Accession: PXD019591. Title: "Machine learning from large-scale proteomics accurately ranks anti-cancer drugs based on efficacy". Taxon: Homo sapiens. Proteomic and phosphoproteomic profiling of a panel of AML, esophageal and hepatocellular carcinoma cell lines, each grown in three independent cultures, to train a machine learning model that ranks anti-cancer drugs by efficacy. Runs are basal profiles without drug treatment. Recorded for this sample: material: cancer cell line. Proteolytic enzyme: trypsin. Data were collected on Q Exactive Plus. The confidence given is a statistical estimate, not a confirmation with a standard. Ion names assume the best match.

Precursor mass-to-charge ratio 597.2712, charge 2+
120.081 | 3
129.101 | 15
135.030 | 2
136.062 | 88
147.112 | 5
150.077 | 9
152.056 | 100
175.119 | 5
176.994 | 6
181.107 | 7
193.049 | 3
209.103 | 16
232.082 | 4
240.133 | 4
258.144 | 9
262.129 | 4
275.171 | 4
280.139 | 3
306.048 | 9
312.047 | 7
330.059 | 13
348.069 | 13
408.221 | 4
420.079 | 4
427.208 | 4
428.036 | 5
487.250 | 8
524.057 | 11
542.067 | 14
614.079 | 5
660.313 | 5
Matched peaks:
m/z 147.11: y1
m/z 275.17: y2
m/z 487.25: y4
m/z 209.10: b2
m/z 280.14: b3
m/z 427.21: b4
m/z 129.10: y1-H2O
m/z 258.14: y2-NH3
m/z 262.13: b3-H2O
m/z 181.11: a2
m/z 120.08: imm. F
Peptide call: HAAFVT[Phospho]PDQK
Confidence in the match: 0.99
Modified residues: phosphorylation on T6
Monoisotopic mass: 1192.5278 Da
From protein: Myb-related protein B (MYBL2, P10244)
Residues: 500-509
Organism: Homo sapiens
Residues whose order the peaks leave open: H1-A2, V5-T6, P7-D8